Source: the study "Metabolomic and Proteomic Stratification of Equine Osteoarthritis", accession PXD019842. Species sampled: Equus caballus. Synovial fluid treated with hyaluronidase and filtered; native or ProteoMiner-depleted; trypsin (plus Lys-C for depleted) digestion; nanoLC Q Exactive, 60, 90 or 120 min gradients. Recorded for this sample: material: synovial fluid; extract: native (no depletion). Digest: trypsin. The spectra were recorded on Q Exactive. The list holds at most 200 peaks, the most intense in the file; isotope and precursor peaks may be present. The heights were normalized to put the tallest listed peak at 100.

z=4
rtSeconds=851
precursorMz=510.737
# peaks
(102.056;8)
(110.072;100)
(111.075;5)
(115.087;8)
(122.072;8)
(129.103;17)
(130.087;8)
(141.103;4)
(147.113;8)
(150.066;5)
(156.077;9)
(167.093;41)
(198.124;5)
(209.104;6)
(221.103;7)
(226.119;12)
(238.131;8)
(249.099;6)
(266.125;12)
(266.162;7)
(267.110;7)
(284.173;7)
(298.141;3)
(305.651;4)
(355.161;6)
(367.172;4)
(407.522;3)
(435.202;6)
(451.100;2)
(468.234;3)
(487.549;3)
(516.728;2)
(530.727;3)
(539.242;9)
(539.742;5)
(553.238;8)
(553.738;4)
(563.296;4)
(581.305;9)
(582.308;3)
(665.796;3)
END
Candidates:
#1 H[Carbamidomethyl]ATKDDNEHPQEPAEHK (prob. 0.35)
#2 [Carbamidomethyl]-HATKDDNEHPQEPAEHK (prob. 0.35)
Neutral mass: 2038.919 Da
Assignments, taking the likeliest candidate: imm. E = 102.056, imm. H = 110.072, imm. H M+1 = 111.075, y1-H2O = 129.103, y1-NH3 = 130.087, y1 = 147.113, a1 = 167.093, internal PQ-CO = 198.124, internal PQ = 226.119, a2 = 238.131, internal EH-H2O = 249.099, b2 = 266.125, y2-H2O = 266.162, internal EH = 267.110, y2 = 284.173, internal EPA = 298.141, b5^2+ = 305.651, internal PQE = 355.161, b3 = 367.172, internal PAEH = 435.202, y8^2+ = 468.234, b9^2+ = 553.238, b9^2+ M+1 = 553.738, y5-H2O = 563.296, y5 = 581.305, y5 M+1 = 582.308, b11^2+ = 665.796